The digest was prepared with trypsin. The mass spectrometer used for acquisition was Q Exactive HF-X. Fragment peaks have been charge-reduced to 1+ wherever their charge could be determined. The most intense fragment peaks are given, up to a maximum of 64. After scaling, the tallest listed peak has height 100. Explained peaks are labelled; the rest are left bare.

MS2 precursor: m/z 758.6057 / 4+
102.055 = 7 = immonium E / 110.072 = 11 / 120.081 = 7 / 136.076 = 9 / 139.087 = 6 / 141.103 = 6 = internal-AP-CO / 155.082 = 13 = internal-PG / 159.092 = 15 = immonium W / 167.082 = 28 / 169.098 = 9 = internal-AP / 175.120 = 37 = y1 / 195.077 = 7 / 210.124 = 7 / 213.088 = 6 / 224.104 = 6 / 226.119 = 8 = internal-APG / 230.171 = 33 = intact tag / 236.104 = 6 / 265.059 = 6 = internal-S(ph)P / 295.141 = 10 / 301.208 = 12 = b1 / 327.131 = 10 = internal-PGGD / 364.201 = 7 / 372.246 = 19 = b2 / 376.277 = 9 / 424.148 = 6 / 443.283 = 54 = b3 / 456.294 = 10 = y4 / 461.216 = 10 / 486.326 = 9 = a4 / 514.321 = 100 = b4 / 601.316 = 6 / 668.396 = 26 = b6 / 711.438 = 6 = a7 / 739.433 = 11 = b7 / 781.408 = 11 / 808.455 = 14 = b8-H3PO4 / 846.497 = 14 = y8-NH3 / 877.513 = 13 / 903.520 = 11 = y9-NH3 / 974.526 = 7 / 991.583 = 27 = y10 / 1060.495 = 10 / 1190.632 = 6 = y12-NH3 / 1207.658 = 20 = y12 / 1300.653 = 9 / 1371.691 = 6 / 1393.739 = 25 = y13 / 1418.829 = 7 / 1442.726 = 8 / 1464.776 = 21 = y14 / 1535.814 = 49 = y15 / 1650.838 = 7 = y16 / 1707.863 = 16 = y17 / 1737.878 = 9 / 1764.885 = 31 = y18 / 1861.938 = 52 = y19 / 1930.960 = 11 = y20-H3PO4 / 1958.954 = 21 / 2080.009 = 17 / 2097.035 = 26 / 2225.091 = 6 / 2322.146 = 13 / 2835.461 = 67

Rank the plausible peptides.
(tmt)-AAAAPGAS(ph)PS(ph)PGGDAAWSEAGPGPRPLAR, high

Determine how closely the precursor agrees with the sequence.
The expected m/z is 758.6061, making the error -0.5 ppm.

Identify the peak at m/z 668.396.
m/z 668.396 corresponds to b6, i.e. the first 6 residues (AAAAPG), charge 1+.

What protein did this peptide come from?
DNA mismatch repair protein Msh6 (MSH6, P52701), residues 34 to 62.